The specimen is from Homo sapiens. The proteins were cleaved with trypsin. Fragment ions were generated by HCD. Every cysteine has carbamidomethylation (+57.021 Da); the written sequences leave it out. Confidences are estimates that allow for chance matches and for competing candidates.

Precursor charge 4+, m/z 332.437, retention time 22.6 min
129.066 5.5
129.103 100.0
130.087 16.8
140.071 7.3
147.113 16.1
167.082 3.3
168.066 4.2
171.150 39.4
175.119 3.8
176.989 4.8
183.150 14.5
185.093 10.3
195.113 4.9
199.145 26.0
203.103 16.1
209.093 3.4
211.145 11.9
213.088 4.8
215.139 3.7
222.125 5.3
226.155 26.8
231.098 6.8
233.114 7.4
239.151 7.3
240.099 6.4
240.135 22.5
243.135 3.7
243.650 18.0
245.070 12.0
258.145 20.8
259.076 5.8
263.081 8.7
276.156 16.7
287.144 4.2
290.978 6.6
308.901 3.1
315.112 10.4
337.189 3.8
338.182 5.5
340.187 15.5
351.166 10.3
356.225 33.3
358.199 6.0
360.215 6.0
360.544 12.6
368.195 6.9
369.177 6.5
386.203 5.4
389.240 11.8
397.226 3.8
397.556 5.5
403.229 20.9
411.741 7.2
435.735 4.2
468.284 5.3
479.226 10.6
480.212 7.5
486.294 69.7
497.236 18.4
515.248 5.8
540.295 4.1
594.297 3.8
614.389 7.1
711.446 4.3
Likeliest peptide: TEQKEPKPLEK
ID confidence: 0.99
Modifications: none
Calculated monoisotopic mass: 1325.7191 Da
Bonds covered: 7 of 10
Residues whose order the peaks leave open: T1-E2, Q3-E5
Peak identities: 129.103 (y_1-H2O); 486.294 (y_4); 356.225 (y_6(2+)); 258.145 (y_2-H2O); 243.650 (y_4(2+)); 130.087 (y_1-NH3); 276.156 (y_2); 147.113 (y_1); 203.103 (a_2); 340.187 (internal-PLE); 389.240 (y_3); 411.741 (y_7-H2O(2+)); 614.389 (y_5); 368.195 (internal-EQK-H2O); 231.098 (b_2); 515.248 (internal-EQKE); 386.203 (internal-EQK); 468.284 (y_4-H2O); 213.088 (b_2-H2O); 711.446 (y_6)